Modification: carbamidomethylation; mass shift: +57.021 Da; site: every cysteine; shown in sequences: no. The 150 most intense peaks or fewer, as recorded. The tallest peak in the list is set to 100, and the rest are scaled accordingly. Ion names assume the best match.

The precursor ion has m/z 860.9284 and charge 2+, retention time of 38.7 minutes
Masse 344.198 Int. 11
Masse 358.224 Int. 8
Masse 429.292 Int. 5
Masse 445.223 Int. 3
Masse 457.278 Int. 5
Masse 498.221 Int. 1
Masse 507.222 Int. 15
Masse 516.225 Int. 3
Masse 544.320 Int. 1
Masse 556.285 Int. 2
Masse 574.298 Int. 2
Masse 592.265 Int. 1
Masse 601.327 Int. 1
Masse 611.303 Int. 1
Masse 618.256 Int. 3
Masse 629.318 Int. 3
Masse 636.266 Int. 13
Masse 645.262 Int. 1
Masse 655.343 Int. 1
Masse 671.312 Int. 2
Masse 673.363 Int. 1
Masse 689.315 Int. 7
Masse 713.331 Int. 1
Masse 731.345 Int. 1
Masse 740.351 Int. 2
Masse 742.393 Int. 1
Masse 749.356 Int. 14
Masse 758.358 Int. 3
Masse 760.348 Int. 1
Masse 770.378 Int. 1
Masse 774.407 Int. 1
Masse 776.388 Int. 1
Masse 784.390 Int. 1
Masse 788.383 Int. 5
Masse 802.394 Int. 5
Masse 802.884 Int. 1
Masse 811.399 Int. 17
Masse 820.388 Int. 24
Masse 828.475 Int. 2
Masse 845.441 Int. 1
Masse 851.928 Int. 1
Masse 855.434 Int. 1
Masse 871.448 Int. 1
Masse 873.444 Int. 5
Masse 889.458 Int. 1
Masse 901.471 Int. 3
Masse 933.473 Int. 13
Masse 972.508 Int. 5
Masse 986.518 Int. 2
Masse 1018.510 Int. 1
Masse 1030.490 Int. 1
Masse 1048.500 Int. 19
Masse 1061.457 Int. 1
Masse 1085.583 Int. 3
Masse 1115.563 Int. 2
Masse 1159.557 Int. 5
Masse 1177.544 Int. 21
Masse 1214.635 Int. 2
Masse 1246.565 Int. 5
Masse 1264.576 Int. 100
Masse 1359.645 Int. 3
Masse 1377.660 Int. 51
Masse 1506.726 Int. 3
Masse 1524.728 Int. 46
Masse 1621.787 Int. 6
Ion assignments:
507.222 → y4
636.266 → y5 +E
749.356 → y6 +L
820.388 → y7 +A
933.473 → y8 +I
1048.500 → y9 +D
1177.544 → y10 +E
1264.576 → y11 +S
1377.660 → y12 +I
1524.728 → y13 +F
1621.787 → y14 +P
811.399 → y14^2
344.198 → b3 +VPF
457.278 → b4 +I
544.320 → b5 +S
673.363 → b6 +E
788.383 → b7 +D
901.471 → b8 +I
972.508 → b9 +A
1085.583 → b10 +L
1214.635 → b11 +E
618.256 → y5-18
731.345 → y6-18
1030.490 → y9-18
1246.565 → y11-18
1359.645 → y12-18
1506.726 → y13-18
802.394 → y14-18^2
802.884 → y14-17^2
655.343 → b6-18
770.378 → b7-18
851.928 → precursor-18^2
689.315 → internal PFISED
First choice: VPFISEDIALECE[Methyl]GK (confidence 85%); else none of these (confidence 15%)
Mods: methylation on E13
Formula: C76H121N17O26S
Monoisotopic mass: 1719.8389 Da
Matched intensity: 86%
Bonds covered: 11 of 14
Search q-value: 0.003
Protein: Photosystem I reaction center subunit N, chloroplastic (PSAN, P49107)
Observed mass: 1719.842 Da
Stretches of unproven order: C12-K15

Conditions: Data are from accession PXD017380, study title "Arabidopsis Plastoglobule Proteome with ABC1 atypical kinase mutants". Organism(s): Arabidopsis thaliana. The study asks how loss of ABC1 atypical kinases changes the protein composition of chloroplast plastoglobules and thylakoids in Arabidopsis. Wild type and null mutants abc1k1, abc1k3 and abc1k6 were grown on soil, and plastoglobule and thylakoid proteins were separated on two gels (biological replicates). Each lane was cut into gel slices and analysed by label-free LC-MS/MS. enzyme=trypsin. Mass spectrometer used: Q Exactive.